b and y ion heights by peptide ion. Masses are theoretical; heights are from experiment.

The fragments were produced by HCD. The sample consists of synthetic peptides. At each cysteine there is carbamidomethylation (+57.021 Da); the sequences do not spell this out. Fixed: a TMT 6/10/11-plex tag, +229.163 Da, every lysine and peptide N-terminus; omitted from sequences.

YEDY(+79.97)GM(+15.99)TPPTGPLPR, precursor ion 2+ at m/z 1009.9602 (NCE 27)
(834.4832;100) (y8)
(637.3031;77) (b3)
(272.1717;49) (y2)
(393.2336;34) (b1)
(522.2761;28) (b2)
(1185.4373;27) (b7)
(539.3300;26) (y5)
(1382.6174;25) (y12)
(935.5309;15) (y9)
(482.3085;12) (y4)
(880.3327;10) (b4)
(1747.7488;10) (b13)
(737.4304;9) (y7)
(1497.6444;9) (y13)
(1084.3896;8) (b6)
(1480.5905;7) (b10)
(175.1190;6) (y1)
(1626.6870;5) (y14)
(937.3542;4) (b5)
(1139.5878;4) (y11)

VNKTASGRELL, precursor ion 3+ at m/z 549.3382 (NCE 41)
(486.8158;100) (b5^2)
(558.8425;96) (b7^2)
(659.3880;92) (y10^2)
(530.3297;84) (y4)
(329.2386;72) (b1)
(451.2972;72) (b4^2)
(846.4680;52) (y8)
(132.1019;44) (y1)
(400.7733;40) (b3^2)
(674.3832;40) (y6)
(443.2816;32) (b2)
(587.3511;28) (y5)
(602.3666;28) (y9^2)
(245.1860;24) (y2)
(701.4144;6) (b9^2)
(1116.6777;4) (b7)

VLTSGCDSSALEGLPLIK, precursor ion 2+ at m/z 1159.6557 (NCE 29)
(699.4966;100) (y4)
(376.2757;44) (y1)
(1619.8148;43) (b14)
(962.4814;32) (b7)
(869.6022;25) (y6)
(1449.7092;21) (b12)
(329.2386;20) (b1)
(1356.8300;20) (y11)
(442.3227;18) (b2)
(1207.5826;16) (b10)
(1506.7307;16) (b13)
(489.3598;15) (y2)
(1320.6666;15) (b11)
(543.3704;14) (b3)
(998.6448;12) (y7)
(1111.7288;9) (y8)
(1136.5455;8) (b9)
(1943.0356;8) (b17)
(630.4024;7) (b4)
(1049.5134;7) (b8)
(1182.7659;6) (y9)
(1775.9410;6) (y15)
(1829.9517;6) (b16)
(1876.9888;6) (y16)
(812.5807;5) (y5)
(847.4545;5) (b6)
(1269.7980;5) (y10)
(1688.9091;5) (y14)
(1990.0728;5) (y17)
(687.4238;4) (b5)
(1471.8569;4) (y12)
(1631.8876;3) (y13)

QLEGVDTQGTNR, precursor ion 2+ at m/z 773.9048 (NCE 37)
(676.3373;100) (y6)
(358.2288;68) (b1)
(871.4723;58) (b6)
(600.3555;34) (b3)
(947.4541;34) (y9)
(175.1190;33) (y1)
(1189.5808;32) (y11)
(471.3128;25) (b2)
(657.3769;22) (b4)
(1076.4967;21) (y10)
(756.4453;19) (b5)
(1372.6906;12) (b11)
(791.3642;11) (y7)
(447.2310;10) (y4)
(972.5200;10) (b7)
(1100.5785;9) (b8)
(575.2896;5) (y5)
(289.1619;4) (y2)
(890.4326;4) (y8)
(1157.6000;4) (b9)
(390.2096;3) (y3)
(1258.6477;2) (b10)

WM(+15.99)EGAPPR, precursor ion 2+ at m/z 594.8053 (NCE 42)
(497.2831;100) (y5)
(175.1190;84) (y1)
(369.2245;80) (y3)
(416.2495;61) (b1)
(626.3256;33) (y6)
(820.3861;22) (b5)
(749.3490;18) (b4)
(272.1717;14) (y2)
(440.2616;14) (y4)
(692.3275;8) (b3)
(773.3610;4) (y7)

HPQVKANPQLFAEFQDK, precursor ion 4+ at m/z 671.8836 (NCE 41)
(617.3770;100) (b7^2)
(367.2291;93) (b1)
(376.2757;81) (y1)
(491.3027;64) (y2)
(411.9204;61) (b7^3)
(729.9327;56) (b9^2)
(619.3613;37) (y3)
(766.4297;23) (y4)
(486.9576;22) (b9^3)
(444.2714;21) (b8^3)
(373.9062;20) (b6^3)
(560.3556;20) (b6^2)
(786.4747;20) (b10^2)
(350.2271;19) (b5^3)
(524.8370;19) (b5^2)
(296.6739;17) (b3^2)
(895.4723;9) (y5)
(524.6523;7) (b10^3)
(665.9034;7) (b8^2)
(966.5094;7) (y6)
(860.0090;6) (b11^2)
(346.2081;4) (b4^2)
(592.3405;4) (b3)
(691.4089;3) (b4)
(246.1550;2) (y2^2)
(310.1843;2) (y3^2)
(383.7185;2) (y4^2)
(960.0488;2) (b13^2)
(1113.5778;2) (y7)
(1233.7468;2) (b7)
(464.2819;1) (b2)

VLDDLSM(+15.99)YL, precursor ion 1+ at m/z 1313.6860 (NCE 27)
(672.3766;100) (b4)
(785.4606;72) (b5)
(557.3496;68) (b3)
(872.4927;59) (b6)
(1182.5914;49) (b8)
(1019.5281;43) (b7)
(329.2386;28) (b1)
(442.3227;28) (b2)
(985.4547;6) (y8)
(529.2327;2) (y4)
(442.2006;1) (y3)

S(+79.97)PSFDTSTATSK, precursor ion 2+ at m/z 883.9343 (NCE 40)
(397.1686;100) (b1)
(463.3078;71) (y2)
(376.2757;70) (y1)
(564.3555;62) (y3)
(635.3926;42) (y4)
(924.5200;40) (y7)
(823.4723;30) (y6)
(736.4402;29) (y5)
(1370.7001;21) (y11)
(1039.5469;16) (y8)
(1186.6154;9) (y9)
(843.3487;7) (b5)
(1273.6473;7) (y10)
(581.2534;1) (b3)
(685.8537;1) (y11^2)

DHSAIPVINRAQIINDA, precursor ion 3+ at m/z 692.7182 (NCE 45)
(640.3252;100) (b4)
(345.1971;88) (b1)
(569.2881;81) (b3)
(482.2561;74) (b2)
(285.1477;72) (b3^2)
(241.6317;68) (b2^2)
(753.4092;42) (b5)
(320.6662;33) (b4^2)
(205.0819;18) (y2)
(766.4308;12) (b12^2)
(377.2083;10) (b5^2)
(666.8829;8) (b10^2)
(319.1248;7) (y3)
(1323.7379;7) (y12)
(425.7346;5) (b6^2)
(949.5305;5) (b7)
(1127.6167;5) (y10)
(702.4015;3) (b11^2)
(1014.5327;3) (y9)
(475.2689;2) (b7^2)
(662.3726;1) (y12^2)
(1226.6852;1) (y11)

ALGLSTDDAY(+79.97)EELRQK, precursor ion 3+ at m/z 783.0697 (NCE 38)
(301.2073;100) (b1)
(673.3394;90) (y8^2)
(387.2634;71) (y4^2)
(414.2914;55) (b2)
(376.2757;54) (y1)
(584.3969;53) (b4)
(504.3343;46) (y2)
(1002.5305;46) (b8)
(730.8528;44) (y9^2)
(471.3128;43) (b3)
(451.7847;34) (y5^2)
(887.5035;29) (b7)
(671.4290;23) (b5)
(967.4589;21) (y14^2)
(882.4062;20) (y12^2)
(1024.0010;16) (y15^2)
(1073.5676;16) (b9)
(330.7213;13) (y3^2)
(773.5195;10) (y4)
(788.3663;9) (y10^2)
(838.8901;8) (y11^2)
(922.4374;8) (b14^2)
(772.4766;7) (b6)
(516.3060;6) (y6^2)
(1031.6046;6) (y6)
(637.8208;5) (y7^2)
(660.4354;5) (y3)
(938.9482;5) (y13^2)
(986.4667;5) (b15^2)
(902.5621;4) (y5)
(1316.5973;4) (b10)
(1345.6715;4) (y8)
(1460.6984;3) (y9)
(1574.6825;3) (b12)

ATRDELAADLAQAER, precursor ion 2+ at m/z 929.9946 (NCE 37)
(687.3784;100) (y6)
(175.1190;71) (y1)
(1172.6108;43) (b9)
(586.8091;38) (b9^2)
(673.3831;19) (b4)
(678.8697;19) (b11^2)
(742.8990;19) (b12^2)
(301.2073;14) (b1)
(558.3561;14) (b3)
(778.4175;14) (b13^2)
(802.4257;14) (b5)
(842.9388;14) (b14^2)
(1057.5840;14) (b8)
(375.1987;10) (y3)
(574.2944;10) (y5)
(643.3511;10) (b10^2)
(1186.6062;10) (y11)
(304.1616;5) (y2)
(503.2572;5) (y4)
(944.4796;5) (y9)
(1301.6332;5) (y12)

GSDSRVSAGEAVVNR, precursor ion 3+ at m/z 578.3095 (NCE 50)
(489.2506;100) (b3)
(175.1190;67) (y1)
(588.2963;55) (b10^2)
(558.3358;24) (y5)
(902.4690;23) (y9)
(374.2237;20) (b2)
(744.3999;17) (y7)
(576.2827;16) (b4)
(388.2303;15) (y3)
(523.7750;13) (b9^2)
(623.8149;13) (b11^2)
(815.4370;13) (y8)
(289.1619;12) (y2)
(622.8389;12) (y12^2)
(287.1917;11) (b1)
(366.6955;8) (b5^2)
(1001.5374;7) (y10)
(372.7036;4) (y7^2)
(1175.5854;4) (b10)
(673.3491;3) (b12^2)
(495.2643;2) (b8^2)
(501.2724;2) (y10^2)
(451.7382;1) (y9^2)
(459.7458;1) (b7^2)
(732.3838;1) (b5)

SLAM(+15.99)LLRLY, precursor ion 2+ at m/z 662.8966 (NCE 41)
(501.3234;100) (b3)
(317.2022;60) (b1)
(430.2863;55) (b2)
(648.3588;51) (b4)
(761.4429;38) (b5)
(677.4344;32) (y5)
(564.3504;19) (y4)
(295.1652;18) (y2)
(451.2664;18) (y3)
(182.0812;15) (y1)
(515.8177;12) (b7^2)
(874.5269;12) (b6)